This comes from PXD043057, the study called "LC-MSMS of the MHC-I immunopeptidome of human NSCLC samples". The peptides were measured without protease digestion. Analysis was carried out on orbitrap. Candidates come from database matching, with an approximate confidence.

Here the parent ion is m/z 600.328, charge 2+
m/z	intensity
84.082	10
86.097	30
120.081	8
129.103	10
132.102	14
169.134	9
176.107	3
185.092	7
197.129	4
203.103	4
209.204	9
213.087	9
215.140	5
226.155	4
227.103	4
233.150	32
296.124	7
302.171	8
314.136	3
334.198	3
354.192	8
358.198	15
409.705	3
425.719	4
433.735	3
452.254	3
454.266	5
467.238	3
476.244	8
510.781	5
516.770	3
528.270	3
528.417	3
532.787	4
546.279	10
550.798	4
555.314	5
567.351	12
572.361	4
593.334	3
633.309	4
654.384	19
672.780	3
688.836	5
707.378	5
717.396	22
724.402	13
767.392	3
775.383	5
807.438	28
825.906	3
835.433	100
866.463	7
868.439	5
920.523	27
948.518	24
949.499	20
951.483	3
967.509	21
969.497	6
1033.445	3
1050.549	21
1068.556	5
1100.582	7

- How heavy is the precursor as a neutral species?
  1198.641 Da = 2 × (m/z − 1.00728).

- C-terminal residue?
  Leucine or isoleucine, symbol L/I.

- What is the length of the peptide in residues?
  11 amino acid residues.

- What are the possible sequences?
  VPKEISPDTTL (99%)

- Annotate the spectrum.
  233.150 -> y2 | 86.097 -> immonium L/I | 967.509 -> b9 | 1050.549 -> b10-H2O | 949.499 -> b9-H2O | 654.384 -> b6 | 132.102 -> y1 | 567.351 -> b5 | 546.279 -> y5 | 84.082 -> immonium K-NH3 | 169.134 -> a2 | 1100.582 -> y10 | 296.124 -> int PDT-H2O | 866.463 -> b8 | 555.314 -> int PKEIS | 1068.556 -> b10 | 215.140 -> y2-H2O | 454.266 -> b4 | 550.798 -> y10++ | 633.309 -> y6 | 197.129 -> b2 | 314.136 -> int PDT | 334.198 -> y3 | 528.270 -> y5-H2O | 433.735 -> b8++

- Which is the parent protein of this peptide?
  Biglycan (BGN, P21810), residues 84 to 94.